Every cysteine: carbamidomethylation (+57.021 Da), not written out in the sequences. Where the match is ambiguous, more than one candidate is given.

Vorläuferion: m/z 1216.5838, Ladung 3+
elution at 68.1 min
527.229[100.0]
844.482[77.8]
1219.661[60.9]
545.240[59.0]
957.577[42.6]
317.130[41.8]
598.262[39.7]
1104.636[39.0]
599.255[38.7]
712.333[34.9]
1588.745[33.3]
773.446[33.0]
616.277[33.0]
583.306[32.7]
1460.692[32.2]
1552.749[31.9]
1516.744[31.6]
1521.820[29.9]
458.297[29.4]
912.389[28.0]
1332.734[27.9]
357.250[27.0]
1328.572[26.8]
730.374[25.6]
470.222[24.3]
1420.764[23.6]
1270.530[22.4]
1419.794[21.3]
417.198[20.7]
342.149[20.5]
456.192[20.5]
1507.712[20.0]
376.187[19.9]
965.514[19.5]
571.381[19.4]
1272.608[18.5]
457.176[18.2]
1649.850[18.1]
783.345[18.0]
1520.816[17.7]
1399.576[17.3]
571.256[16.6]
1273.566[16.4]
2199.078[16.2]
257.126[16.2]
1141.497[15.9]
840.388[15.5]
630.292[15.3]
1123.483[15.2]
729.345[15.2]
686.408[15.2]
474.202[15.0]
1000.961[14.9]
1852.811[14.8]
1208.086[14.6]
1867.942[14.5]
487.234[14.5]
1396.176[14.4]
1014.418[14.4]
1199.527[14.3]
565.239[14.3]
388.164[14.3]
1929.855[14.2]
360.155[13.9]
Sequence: EVMNAALEETQPHSQDAFETSLDFIASDITIPK - near certain
Elemental formula: C159H247N39O57S; Error: -1.5 ppm; Matched intensity: 66%; Backbone bonds with an ion: 18 of 32; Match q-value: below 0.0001; Measured neutral mass: 3646.730 Da
Annotated peaks:
527.229[100.0] [b5-H2O]
844.482[77.8] [y8]
1219.661[60.9] [y11]
545.240[59.0] [b5]
957.577[42.6] [y9]
317.130[41.8] [int. MNA]
598.262[39.7] [b6-H2O]
1104.636[39.0] [y10]
599.255[38.7] [b6-NH3]
712.333[34.9] [b7-NH3]
1588.745[33.3] [unassigned]
773.446[33.0] [y7]
616.277[33.0] [b6]
583.306[32.7] [unassigned]
1460.692[32.2] [unassigned]
1552.749[31.9] [unassigned]
1516.744[31.6] [y27^2+]
1521.820[29.9] [y14 iso1]
458.297[29.4] [y4]
912.389[28.0] [unassigned]
1332.734[27.9] [y12]
357.250[27.0] [y3]
1328.572[26.8] [unassigned]
730.374[25.6] [unassigned]
470.222[24.3] [unassigned]
1420.764[23.6] [unassigned]
1270.530[22.4] [unassigned]
1419.794[21.3] [y13]
417.198[20.7] [int. TSLD]
342.149[20.5] [b3-H2O]
456.192[20.5] [b4-H2O]
1507.712[20.0] [y27-H2O^2+]
376.187[19.9] [int. LDF]
965.514[19.5] [unassigned]
571.381[19.4] [y5]
1272.608[18.5] [unassigned]
457.176[18.2] [b4-NH3]
1649.850[18.1] [y15]
783.345[18.0] [unassigned]
1520.816[17.7] [y14]
1399.576[17.3] [unassigned]
571.256[16.6] [unassigned]
1273.566[16.4] [unassigned]
2199.078[16.2] [unassigned]
257.126[16.2] [int. NAA]
1141.497[15.9] [unassigned]
840.388[15.5] [b8-H2O]
630.292[15.3] [unassigned]
1123.483[15.2] [unassigned]
729.345[15.2] [unassigned]
686.408[15.2] [y6]
474.202[15.0] [b4]
1000.961[14.9] [unassigned]
1852.811[14.8] [unassigned]
1208.086[14.6] [y22-NH3^2+]
1867.942[14.5] [y17]
487.234[14.5] [unassigned]
1396.176[14.4] [unassigned]
1014.418[14.4] [unassigned]
1199.527[14.3] [b11-NH3]
565.239[14.3] [int. PHSQD]
388.164[14.3] [int. MNAA]
1929.855[14.2] [unassigned]
360.155[13.9] [b3]

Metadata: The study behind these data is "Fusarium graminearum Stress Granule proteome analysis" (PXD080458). The sample was prepared from Fusarium graminearum. Sample conditions: extract: stress granule-enriched fraction. Protease used: trypsin. What were the spectra measured on? Q Exactive.